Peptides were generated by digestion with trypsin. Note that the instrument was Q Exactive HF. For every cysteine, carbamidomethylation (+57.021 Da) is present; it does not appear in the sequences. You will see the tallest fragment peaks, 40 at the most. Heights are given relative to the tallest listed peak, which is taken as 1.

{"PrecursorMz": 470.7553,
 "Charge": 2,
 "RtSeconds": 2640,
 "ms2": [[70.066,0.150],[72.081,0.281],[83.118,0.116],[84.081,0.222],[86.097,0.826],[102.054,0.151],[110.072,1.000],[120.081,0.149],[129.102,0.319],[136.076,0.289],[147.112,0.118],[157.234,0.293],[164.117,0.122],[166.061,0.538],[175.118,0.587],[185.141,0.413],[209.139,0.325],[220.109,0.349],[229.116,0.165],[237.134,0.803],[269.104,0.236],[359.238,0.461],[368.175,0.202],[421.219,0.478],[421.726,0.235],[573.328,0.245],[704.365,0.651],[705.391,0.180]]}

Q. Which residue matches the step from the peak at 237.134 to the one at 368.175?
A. Spacing 131.041 -> methionine (M), residue mass 131.040.

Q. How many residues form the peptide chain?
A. It has 8 residues.

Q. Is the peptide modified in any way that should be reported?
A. None.

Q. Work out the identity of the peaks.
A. 175.118 [y1] | 359.238 [y3] | 573.328 [y5] | 704.365 [y6] | 421.219 [y7 2+] | 237.134 [b2] | 368.175 [b3] | 209.139 [a2] | 269.104 [internal-HM] | 72.081 [imm. V] | 86.097 [imm. L/I] | 110.072 [imm. H]

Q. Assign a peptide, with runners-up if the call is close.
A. VHMVDAIR (99%)

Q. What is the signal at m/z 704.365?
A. m/z 704.365 corresponds to y6, i.e. the last 6 residues (MVDAIR), charge 1+.

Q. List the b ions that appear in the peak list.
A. b2 and b3.

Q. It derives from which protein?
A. Lysine--tRNA ligase (lysS, Q04LI2, Streptococcus pneumoniae), residues 321 to 328.

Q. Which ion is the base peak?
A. The peak at m/z 110.072 comes from imm. H, that is, the immonium ion of histidine.